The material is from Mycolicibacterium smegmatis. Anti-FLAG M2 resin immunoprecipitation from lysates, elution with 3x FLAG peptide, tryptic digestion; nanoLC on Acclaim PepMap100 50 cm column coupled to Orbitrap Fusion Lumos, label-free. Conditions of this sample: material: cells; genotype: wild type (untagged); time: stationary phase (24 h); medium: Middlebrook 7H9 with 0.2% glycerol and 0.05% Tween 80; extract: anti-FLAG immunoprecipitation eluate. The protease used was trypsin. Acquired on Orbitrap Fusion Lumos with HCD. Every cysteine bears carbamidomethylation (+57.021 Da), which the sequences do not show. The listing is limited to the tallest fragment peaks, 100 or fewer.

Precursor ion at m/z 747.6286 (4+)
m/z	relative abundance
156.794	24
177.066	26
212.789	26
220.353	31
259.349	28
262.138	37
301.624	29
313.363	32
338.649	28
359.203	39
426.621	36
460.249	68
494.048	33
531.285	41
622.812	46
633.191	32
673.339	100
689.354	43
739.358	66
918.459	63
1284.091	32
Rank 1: VPAGEKPPADAPSGAMPVAPTQTQSAATPSR (low)
Peaks accounted for:
359.20  y3
460.25  y4
531.29  y5
622.81  y12^2
673.34  b15^2
689.35  y7
918.46  y9